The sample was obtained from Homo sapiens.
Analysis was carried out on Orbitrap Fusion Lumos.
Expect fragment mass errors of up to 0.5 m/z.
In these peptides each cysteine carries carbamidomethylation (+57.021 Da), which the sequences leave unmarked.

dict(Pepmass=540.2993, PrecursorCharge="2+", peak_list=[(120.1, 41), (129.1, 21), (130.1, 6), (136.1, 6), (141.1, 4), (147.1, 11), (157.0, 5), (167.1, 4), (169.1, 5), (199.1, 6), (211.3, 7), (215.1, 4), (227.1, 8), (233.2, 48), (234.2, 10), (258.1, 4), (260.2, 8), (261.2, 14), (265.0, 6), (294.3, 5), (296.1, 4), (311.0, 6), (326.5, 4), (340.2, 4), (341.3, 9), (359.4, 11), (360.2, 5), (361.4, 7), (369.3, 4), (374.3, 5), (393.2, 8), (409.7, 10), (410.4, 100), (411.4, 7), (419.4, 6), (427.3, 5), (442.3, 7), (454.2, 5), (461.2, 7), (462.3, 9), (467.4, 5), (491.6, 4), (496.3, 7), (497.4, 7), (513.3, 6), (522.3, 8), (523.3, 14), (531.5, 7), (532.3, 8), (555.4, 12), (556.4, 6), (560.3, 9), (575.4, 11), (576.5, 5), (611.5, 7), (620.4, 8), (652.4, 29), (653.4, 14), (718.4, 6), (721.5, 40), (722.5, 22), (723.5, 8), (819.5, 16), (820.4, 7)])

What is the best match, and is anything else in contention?
FLPS[+79.9663]PVVIK
Confidence: 0.99

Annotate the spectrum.
147.1: y1 +K, 260.2: y2 +I, 359.4: y3 +V, 555.4: y5 +PV, 819.5: y7 +PS[+79.9663], 410.4: y7^2, 261.2: b2 +FL, 129.1: y1-H2O, 341.3: y3-H2O, 340.2: b3-H2O, 427.3: b4-H3PO4, 233.2: a2, 721.5: y7-H3PO4 or b6

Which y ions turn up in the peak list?
y1, y2, y3, y5 and y7.

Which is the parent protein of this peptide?
Cullin-3 (CUL3, Q13618), residues 734 to 742.

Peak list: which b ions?
b2.